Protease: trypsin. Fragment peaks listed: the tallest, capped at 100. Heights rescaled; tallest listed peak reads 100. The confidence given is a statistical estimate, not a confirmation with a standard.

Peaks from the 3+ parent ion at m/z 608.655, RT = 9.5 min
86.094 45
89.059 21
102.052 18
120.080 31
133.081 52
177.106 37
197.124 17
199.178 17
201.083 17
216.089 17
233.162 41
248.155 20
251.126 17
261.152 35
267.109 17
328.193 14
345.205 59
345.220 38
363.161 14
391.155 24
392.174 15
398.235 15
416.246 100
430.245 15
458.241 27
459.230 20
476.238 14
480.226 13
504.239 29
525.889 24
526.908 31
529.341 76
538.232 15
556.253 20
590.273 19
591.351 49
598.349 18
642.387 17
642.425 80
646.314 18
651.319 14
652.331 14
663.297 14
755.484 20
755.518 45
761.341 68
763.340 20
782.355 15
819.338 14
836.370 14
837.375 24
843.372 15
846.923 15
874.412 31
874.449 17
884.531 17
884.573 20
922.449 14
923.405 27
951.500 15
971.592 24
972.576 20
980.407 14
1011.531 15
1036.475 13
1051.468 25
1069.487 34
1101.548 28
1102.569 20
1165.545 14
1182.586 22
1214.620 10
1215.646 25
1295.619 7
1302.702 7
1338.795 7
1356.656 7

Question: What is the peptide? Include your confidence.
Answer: FLNEFMASELLLAPTK
Conf.: 0.99

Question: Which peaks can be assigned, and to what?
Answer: {"y3 +PTK": 345.220, "y4 +A": 416.246, "y5 +L": 529.341, "y6 +L": 642.425, "y7 +L": 755.518, "y8 +E": 884.531, "y9 +S": 971.592, "b4": 504.239, "b5 +F": 651.319, "b6 +M": 782.355, "b9 +ASE": 1069.487, "b11 +LL": 1295.619, "y3-NH3": 328.193, "y4-H2O": 398.235, "y12-H2O": 1302.702, "b7-NH3": 836.370, "b8-NH3": 923.405, "b9-H2O": 1051.468, "b10-NH3": 1165.545, "a2": 233.162, "L/I immonium": 86.094, "F immonium": 120.080}

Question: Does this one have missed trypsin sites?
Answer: No site was missed.

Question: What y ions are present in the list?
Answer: y3, y4, y5, y6, y7, y8 and y9.